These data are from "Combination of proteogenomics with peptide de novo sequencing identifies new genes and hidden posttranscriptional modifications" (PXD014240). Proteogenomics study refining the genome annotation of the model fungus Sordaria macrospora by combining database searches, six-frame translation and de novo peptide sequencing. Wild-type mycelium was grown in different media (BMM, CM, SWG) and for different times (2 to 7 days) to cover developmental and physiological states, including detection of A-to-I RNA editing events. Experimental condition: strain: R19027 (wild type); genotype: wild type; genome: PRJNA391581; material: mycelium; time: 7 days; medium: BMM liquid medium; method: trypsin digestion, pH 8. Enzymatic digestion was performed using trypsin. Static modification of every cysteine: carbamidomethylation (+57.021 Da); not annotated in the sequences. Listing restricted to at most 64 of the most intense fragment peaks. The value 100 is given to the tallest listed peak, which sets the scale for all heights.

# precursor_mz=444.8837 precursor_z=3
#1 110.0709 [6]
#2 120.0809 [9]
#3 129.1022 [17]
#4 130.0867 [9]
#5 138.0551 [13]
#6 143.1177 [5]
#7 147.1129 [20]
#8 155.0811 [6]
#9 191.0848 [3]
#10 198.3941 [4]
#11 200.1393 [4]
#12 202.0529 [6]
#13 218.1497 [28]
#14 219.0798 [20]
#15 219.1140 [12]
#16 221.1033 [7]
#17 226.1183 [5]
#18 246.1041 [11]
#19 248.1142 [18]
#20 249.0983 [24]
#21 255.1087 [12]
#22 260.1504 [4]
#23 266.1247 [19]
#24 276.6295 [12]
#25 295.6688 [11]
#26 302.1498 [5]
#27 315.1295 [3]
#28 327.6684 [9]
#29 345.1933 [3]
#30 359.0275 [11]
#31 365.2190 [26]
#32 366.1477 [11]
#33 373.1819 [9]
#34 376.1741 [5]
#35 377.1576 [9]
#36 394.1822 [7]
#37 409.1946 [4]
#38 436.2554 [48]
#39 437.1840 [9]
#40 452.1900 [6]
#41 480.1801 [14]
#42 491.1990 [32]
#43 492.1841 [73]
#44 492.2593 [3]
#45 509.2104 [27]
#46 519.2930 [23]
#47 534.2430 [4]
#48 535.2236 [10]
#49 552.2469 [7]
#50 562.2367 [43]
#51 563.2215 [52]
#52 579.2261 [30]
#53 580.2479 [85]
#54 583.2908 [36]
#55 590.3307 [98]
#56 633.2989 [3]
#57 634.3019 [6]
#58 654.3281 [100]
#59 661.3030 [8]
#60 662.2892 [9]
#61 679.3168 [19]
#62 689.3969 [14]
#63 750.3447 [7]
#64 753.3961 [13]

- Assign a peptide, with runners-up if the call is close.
  QHQDAVAM(ox)AFAK (0.99)

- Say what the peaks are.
  imm. H 110.07, imm. F 120.08, y1-H2O 129.10, y1-NH3 130.09, y1 147.11, AM(ox)-CO internal 191.08, y2-H2O 200.14, y2 218.15, AM(ox) internal 219.08, AF internal 219.11, b4-H2O²⁺ 246.10, b2-H2O 248.11, b2-NH3 249.10, b4²⁺ 255.11, b2 266.12, y6-CH4SO²⁺ 295.67, QDA internal 315.13, y6²⁺ 327.67, y3 365.22, M(ox)AF internal 366.15, b3-H2O 376.17, b3-NH3 377.16, b3 394.18, y4 436.26, AM(ox)AF internal 437.18, HQDA internal 452.19, b4-H2O 491.20, b4-NH3 492.18, b4 509.21, y5-CH4SO 519.29, b5-H2O 562.24, b5-NH3 563.22, b5 580.25, y5 583.29, y6-CH4SO 590.33, y6 654.33, b6-H2O 661.30, b6-NH3 662.29, b6 679.32, y7-CH4SO 689.40, y7 753.40

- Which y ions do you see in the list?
  y1, y2, y3, y4, y5, y6 and y7.

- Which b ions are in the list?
  b2, b3, b4, b5 and b6.